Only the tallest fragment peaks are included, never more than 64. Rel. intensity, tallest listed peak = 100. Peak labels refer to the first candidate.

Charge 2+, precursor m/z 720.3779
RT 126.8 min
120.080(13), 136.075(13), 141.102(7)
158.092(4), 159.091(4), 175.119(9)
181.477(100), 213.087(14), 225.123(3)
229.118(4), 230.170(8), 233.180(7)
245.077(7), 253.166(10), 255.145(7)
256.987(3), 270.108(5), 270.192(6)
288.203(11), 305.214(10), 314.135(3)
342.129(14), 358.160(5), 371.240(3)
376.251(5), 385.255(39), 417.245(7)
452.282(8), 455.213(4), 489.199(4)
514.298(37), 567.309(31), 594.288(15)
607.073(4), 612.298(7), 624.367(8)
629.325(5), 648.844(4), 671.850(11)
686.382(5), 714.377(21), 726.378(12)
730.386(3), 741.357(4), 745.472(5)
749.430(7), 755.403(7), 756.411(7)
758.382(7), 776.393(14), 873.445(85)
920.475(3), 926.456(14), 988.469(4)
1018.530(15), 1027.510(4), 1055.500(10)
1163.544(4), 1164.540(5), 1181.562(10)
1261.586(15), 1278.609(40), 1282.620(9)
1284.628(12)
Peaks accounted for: 385.255 y3 +LRP, 514.298 y4 +E, 629.325 y5 +D, 726.378 y6 +P, 873.445 y7 +F, 988.469 y8 +D, 452.282 b1 +[TMTpro]-F, 567.309 b2 +D, 714.377 b3 +F, 926.456 b5 +PD, 1055.500 b6 +E, 255.145 y2-NH3, 612.298 y5-NH3, 686.382 a3, 1027.510 a6, 342.129 PDE internal, 358.160 DEL internal, 455.213 PDEL internal, 489.199 FPDE internal, 120.080 imm(F), 305.214 cleaved tag
Peptide matches:
1. [TMTpro]-FDFPDELRP (0.99)
PTMs: a TMTpro tag on the N-terminus | Intensity explained: 43% | Backbone bonds with an ion: 6 of 8 | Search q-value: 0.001 | Measured neutral mass: 1438.741 Da

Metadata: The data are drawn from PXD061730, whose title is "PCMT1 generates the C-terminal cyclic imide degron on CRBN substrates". Organisms in this study: Homo sapiens and Mus musculus. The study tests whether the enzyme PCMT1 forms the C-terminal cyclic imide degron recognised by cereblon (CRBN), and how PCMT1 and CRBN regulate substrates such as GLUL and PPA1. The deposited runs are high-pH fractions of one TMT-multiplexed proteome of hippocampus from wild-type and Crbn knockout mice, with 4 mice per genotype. The sample: run type: fraction series; material: hippocampus; tmt channels: wild type and Crbn knockout mice (4 each); fraction: 14. Cleavage enzyme: trypsin. The spectra come from Orbitrap Eclipse, and fragmentation was by HCD.